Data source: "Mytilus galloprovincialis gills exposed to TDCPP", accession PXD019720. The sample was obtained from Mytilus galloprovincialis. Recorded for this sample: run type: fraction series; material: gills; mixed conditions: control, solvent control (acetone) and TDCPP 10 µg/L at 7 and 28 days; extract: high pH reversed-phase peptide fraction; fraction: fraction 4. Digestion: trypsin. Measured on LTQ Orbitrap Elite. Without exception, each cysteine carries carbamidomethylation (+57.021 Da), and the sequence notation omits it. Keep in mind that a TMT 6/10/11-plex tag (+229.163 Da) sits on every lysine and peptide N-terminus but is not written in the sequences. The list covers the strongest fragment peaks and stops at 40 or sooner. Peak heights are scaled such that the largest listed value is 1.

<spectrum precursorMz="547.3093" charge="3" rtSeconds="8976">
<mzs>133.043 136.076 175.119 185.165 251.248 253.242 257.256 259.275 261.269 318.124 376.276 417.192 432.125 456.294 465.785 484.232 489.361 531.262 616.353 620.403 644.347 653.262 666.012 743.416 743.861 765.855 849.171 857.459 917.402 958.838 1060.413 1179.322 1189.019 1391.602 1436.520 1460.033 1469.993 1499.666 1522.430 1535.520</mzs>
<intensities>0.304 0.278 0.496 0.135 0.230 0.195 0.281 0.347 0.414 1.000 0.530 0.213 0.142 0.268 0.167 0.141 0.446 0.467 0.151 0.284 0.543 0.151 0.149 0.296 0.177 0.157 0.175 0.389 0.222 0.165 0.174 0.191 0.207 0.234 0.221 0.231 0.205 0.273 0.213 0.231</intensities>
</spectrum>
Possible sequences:
1) DEGIVNYMIK	99%
Elemental formula: C68[13C]8H124N14[15N]2O21S | Precursor mass error: +0.2 ppm | Matched intensity: 31% | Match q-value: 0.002 | From protein: Protein disulfide-isomerase (MGAL_10B042352, A0A8B6BL85) | Organism: Mytilus galloprovincialis | Neutral mass: 1638.906 Da | Order taken from the database: D1-G3
Ions assigned:
- 376.276: y1+
- 489.361: y2+
- 620.403: y3+
- 531.262: b3+
- 644.347: b4+
- 743.416: b5+
- 857.459: b6+
- 616.353: a4+
- 136.076: Y immonium